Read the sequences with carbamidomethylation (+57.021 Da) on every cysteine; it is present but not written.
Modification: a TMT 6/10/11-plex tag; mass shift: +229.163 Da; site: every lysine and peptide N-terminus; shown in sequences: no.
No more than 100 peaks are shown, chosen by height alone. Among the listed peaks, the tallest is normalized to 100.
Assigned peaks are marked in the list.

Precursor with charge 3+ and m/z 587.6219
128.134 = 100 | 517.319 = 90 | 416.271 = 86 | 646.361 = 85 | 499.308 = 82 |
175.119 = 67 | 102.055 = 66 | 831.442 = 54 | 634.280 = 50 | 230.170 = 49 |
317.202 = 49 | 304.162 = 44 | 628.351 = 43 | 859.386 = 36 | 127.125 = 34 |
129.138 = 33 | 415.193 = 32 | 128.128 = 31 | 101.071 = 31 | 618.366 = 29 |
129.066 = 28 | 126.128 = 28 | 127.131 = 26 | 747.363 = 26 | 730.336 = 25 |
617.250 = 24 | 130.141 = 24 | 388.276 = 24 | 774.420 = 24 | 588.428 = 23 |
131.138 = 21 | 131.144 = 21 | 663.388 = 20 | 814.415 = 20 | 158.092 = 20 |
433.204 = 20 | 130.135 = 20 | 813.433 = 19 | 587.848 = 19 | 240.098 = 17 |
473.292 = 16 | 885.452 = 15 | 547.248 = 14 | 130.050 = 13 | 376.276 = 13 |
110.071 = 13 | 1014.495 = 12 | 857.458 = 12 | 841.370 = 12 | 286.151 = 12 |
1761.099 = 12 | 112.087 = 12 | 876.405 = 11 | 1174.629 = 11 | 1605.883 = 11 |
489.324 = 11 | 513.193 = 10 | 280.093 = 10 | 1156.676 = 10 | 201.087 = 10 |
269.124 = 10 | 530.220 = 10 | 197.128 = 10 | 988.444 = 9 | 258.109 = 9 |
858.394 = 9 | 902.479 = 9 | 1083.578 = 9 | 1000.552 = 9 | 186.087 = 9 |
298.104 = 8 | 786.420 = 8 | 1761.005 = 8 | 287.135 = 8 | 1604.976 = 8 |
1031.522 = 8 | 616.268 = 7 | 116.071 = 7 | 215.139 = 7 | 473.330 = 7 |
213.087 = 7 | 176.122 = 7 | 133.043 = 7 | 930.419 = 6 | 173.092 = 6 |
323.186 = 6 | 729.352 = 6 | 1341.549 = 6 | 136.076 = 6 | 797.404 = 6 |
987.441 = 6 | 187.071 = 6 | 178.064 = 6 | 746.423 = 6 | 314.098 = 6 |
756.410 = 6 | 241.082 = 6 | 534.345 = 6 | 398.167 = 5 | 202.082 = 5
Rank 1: unassigned
Precursor neutral mass: 1759.844 Da

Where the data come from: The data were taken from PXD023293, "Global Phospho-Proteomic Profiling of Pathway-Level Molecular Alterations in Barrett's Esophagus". In terms of species, the sample is from Homo sapiens. The sample: material: esophageal biopsy; multiplexed: Barrett's esophagus, paired adjacent normal and non-Barrett's control biopsies. Proteins were cut into peptides with trypsin. Measurements were performed with Q Exactive HF-X as the instrument. The peak lists were processed by MaxQuant, which moves fragments of known charge to their 1+ m/z.